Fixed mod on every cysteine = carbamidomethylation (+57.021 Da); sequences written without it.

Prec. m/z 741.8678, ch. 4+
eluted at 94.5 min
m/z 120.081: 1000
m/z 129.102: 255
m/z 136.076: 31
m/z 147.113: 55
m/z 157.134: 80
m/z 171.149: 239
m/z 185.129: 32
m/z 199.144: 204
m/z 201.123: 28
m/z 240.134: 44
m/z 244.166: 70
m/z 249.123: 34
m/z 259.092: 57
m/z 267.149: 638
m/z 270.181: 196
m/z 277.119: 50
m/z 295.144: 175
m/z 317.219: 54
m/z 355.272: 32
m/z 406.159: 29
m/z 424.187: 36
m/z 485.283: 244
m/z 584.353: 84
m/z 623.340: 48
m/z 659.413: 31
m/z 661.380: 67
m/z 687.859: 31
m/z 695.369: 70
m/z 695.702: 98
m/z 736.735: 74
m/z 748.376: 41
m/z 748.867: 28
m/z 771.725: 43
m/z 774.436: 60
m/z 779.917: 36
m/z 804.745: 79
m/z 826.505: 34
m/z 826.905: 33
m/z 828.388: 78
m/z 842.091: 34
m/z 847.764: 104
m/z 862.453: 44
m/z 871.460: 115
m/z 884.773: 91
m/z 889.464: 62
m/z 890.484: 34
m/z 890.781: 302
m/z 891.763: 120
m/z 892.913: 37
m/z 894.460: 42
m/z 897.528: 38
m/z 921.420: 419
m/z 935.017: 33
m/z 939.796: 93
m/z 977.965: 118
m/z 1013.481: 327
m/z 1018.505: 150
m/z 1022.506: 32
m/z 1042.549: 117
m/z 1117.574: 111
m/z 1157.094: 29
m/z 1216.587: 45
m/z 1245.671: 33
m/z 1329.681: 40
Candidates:
1) FFEEVNDPAKNDALEKVEDDTLQGLK (99%)
Modified residues: none
Molecular formula: C130H202N32O47
Monoisotopic mass: 2963.4400 Da
Matched intensity: 59%
Bonds covered: 17 of 25
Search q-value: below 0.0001
Source protein: Very long-chain specific acyl-CoA dehydrogenase, mitochondrial (Acadvl, P50544)
Protein positions: 113-138
Neutral mass: 2963.442 Da
Explained peaks: 147.113 (y1+), 317.219 (y3+), 659.413 (y6+), 774.436 (y7+), 889.464 (y8+), 1018.505 (y9+), 1117.574 (y10+), 1245.671 (y11+), 623.340 (y11++), 687.859 (y12++), 779.917 (y14++), 894.460 (y16++), 1042.549 (y19++), 695.369 (y19+++), 1157.094 (y21++), 771.725 (y21+++), 804.745 (y22+++), 847.764 (y23+++), 890.781 (y24+++), 939.796 (y25+++), 295.144 (b2+), 424.187 (b3+), 129.102 (y1-H2O+), 871.460 (y8-H2O+), 267.149 (a2+), 157.134 (int(AL-CO)), 185.129 (int(AL)), 249.123 (int(FE-CO)), 259.092 (int(EE)), 277.119 (int(FE)), 406.159 (int(FEE)), 120.081 (imm F), 695.702 (y19+++ isotope)

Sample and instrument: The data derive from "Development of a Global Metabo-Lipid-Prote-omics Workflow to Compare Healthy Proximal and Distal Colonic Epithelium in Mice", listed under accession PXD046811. The material is from Mus musculus. Recorded for this sample: genotype: wild type; health: healthy. enzyme=trypsin. Acquired on Q Exactive HF-X with HCD.